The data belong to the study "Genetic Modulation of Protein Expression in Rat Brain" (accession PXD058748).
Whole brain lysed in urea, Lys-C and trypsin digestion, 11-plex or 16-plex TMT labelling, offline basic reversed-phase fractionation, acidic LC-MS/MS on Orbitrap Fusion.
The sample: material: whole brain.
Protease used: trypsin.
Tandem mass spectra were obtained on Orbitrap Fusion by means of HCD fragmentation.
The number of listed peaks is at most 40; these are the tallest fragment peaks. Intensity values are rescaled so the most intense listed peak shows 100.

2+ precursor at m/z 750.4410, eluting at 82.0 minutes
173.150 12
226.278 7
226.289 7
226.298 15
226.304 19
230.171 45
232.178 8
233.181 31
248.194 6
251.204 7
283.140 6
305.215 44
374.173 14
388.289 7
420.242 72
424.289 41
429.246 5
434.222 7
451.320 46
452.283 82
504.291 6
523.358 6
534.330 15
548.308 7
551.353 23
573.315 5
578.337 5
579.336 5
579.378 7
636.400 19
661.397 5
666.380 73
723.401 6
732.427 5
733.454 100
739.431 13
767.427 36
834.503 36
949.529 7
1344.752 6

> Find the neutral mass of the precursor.
Result 1498.867 Da; calc: (m/z − 1.00728) × 2.

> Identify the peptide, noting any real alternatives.
[TMTpro]-FVDTPGQK[TMTpro]
Reliability: 99%

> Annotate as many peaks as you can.
- 283.140: int PGQ
- 305.215: cleaved tag
- 424.289: a1+
- 451.320: y1+
- 452.283: b1+
- 523.358: a2+
- 551.353: b2+
- 579.378: y2+
- 636.400: y3+
- 666.380: b3+
- 733.454: y4+
- 739.431: a4+
- 767.427: b4+
- 834.503: y5+
- 949.529: y6+

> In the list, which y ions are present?
y1, y2, y3, y4, y5 and y6.

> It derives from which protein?
Lupus La protein homolog (Ssb, P38656), residues 167 to 174 (shared; other genes: 1).

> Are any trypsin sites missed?
Zero.